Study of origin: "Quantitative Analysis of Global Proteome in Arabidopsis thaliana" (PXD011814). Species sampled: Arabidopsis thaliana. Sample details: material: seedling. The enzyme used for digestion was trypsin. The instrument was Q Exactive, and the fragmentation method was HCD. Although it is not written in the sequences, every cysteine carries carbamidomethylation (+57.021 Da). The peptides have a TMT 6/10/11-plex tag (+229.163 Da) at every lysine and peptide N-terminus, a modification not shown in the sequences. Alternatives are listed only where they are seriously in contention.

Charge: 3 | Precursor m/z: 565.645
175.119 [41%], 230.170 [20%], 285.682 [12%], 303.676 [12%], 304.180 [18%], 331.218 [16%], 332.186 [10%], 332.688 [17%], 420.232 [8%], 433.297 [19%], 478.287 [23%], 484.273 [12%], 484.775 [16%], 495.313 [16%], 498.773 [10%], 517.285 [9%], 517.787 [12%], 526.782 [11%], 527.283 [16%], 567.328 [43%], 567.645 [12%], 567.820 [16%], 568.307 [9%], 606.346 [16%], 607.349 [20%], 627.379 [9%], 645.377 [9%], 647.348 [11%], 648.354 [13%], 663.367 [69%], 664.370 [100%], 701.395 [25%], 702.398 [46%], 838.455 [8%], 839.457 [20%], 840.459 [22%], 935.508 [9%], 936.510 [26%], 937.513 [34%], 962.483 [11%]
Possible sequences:
* TFQGPPHGIQVER - 99%
Molecular formula: C73[13C]4H120N21[15N]O21
Calculated mass: 1693.9103 Da
Explained intensity: 30%
Cleavages seen: 8 of 12
Observed mass: 1693.913 Da
Order taken from the database: G8-E12
Labelled peaks: 663.367 b4, 175.119 y1, 701.395 y6, 478.287 b2, 839.457 b6-H2O, 230.170 whole tag, 606.346 b3, 331.218 b1, 935.508 y8, 838.455 y7